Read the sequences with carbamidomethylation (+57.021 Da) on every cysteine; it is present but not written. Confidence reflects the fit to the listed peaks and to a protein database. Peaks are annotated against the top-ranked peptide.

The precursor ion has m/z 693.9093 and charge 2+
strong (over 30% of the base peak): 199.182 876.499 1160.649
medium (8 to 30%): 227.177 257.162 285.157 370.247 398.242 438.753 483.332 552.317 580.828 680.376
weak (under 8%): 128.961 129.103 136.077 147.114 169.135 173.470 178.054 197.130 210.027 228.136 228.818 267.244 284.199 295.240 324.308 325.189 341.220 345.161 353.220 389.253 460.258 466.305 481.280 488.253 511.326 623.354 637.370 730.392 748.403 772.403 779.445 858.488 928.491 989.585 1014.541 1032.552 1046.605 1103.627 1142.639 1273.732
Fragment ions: y1 = 147.114, y4 = 389.253, y5 = 552.317, y6 = 623.354, y7 = 680.376, y8 = 779.445, y9 = 876.499, y9^2+ = 438.753, y10 = 989.585, y11 = 1046.605, y12 = 1103.627, y13 = 1160.649, y13^2+ = 580.828, y14 = 1273.732, y14^2+ = 637.370, b2 = 227.177, b3 = 284.199, b4 = 341.220, b5 = 398.242, b6 = 511.326, y1-H2O = 129.103, a2 = 199.182, a5 = 370.247, a6 = 483.332, internal PV-CO = 169.135, internal PV = 197.130, internal IGG = 228.136, internal IGGG = 285.157, internal GGLP = 325.189, internal PVGAY = 488.253, immonium Y = 136.077
Peptide: IIGGGLPVGAYGGKK (99%)
Elemental formula: C64H107N17O17
Calculated monoisotopic mass: 1385.8031 Da
Matched intensity: 88%
Bond coverage: 12 of 14
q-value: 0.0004
Organism: Kuenenia stuttgartiensis
Order not shown by the fragments: G12-K14

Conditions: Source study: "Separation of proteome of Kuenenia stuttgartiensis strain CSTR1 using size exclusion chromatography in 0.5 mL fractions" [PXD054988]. The biological material was derived from Candidatus Kuenenia stuttgartensis. Experimental condition: run type: fraction series; strain: CSTR1; material: cell extract; extract: size exclusion fraction F18 (0.5 mL); fraction: F18. Enzymatic digestion was performed using trypsin. Which instrument and fragmentation? Orbitrap Fusion and HCD.